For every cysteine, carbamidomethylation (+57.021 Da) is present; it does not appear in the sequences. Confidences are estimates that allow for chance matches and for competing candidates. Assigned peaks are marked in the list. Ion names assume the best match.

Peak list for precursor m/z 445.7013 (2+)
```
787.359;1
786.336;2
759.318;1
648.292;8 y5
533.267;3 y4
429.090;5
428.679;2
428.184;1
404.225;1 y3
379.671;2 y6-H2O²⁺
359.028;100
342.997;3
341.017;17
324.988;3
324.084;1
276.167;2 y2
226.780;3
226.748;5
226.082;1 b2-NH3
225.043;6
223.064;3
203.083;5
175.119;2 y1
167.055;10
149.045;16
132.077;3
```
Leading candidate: NQDEQTR
Reliability: 90%
Mods: none | Chemical formula: C33H55N13O16 | Cleavages seen: 5 of 6 | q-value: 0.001 | Source protein: BATXSVSP12 (A0A1L8D658) | Specificity: one end was not made by the enzyme

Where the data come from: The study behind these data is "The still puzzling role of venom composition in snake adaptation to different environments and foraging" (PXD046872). Sample details: material: venom (pooled per species); extract: in-solution tryptic digest (FASP); setting: wild-caught, Amazon rainforest. The sample was digested using trypsin. Instrument used: Orbitrap Exploris 480.